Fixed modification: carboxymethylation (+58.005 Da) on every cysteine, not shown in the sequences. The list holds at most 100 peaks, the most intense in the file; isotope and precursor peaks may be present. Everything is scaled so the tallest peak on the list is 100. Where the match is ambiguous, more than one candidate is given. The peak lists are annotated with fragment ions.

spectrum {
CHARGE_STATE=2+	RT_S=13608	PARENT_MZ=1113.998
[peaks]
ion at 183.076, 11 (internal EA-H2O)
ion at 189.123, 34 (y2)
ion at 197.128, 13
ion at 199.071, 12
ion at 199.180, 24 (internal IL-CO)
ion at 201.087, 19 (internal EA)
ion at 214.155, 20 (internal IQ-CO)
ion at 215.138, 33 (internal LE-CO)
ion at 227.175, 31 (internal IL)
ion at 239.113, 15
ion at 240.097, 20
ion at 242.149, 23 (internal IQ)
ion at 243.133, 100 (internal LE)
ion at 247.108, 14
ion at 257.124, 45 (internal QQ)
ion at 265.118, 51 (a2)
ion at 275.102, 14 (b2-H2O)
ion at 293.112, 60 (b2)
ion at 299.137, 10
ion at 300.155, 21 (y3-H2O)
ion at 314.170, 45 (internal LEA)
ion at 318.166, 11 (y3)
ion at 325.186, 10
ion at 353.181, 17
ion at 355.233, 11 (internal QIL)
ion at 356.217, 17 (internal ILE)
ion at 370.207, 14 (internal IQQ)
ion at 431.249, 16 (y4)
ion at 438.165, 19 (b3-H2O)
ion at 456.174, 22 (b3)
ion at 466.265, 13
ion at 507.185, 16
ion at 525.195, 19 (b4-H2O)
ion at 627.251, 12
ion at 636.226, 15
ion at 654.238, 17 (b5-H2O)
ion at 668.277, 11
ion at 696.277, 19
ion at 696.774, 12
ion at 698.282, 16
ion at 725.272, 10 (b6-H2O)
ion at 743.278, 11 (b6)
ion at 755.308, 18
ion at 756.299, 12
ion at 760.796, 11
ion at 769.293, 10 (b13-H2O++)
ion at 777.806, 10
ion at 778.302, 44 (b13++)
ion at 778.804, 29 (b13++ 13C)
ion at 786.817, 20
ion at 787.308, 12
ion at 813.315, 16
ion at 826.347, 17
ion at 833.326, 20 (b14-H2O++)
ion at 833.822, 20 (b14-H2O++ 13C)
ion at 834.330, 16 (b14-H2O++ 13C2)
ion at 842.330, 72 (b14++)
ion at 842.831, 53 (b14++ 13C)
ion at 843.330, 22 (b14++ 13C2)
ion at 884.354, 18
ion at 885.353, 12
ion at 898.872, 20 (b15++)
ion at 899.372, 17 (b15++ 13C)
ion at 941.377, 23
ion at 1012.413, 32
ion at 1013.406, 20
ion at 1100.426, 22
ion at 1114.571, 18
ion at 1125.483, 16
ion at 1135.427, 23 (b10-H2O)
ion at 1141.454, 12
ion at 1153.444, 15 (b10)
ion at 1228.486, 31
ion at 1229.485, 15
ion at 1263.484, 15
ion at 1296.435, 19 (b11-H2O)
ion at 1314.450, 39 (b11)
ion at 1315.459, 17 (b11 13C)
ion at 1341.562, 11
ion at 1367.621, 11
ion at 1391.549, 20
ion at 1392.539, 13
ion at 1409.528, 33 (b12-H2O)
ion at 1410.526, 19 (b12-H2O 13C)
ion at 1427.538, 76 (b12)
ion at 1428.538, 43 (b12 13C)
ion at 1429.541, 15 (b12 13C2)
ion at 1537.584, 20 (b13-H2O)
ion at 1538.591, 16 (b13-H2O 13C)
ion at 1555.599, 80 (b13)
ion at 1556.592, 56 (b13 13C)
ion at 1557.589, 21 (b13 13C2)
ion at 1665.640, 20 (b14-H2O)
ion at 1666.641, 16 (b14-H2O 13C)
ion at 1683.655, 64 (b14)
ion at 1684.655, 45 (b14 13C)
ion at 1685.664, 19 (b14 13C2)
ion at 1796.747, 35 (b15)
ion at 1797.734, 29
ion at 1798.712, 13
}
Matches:
1. EYYSEADASHCIQQILEAV (very strong, 99%)
Modified residues: only the fixed ones
Chemical formula: C96H143N23O36S
Intensity explained: 72%
Cleavages seen: 11 of 18
Observed mass: 2225.981 Da
Termini: one end was not made by the enzyme

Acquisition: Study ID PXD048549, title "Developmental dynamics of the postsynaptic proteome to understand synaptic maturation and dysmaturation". Species listed for the study: Callithrix jacchus and Mus musculus. Recorded for this sample: health: normal; time: adult; extract: postsynaptic density fraction. Cleavage enzyme: trypsin. Fragmentation was carried out by HCD, with Q Exactive HF-X as the instrument.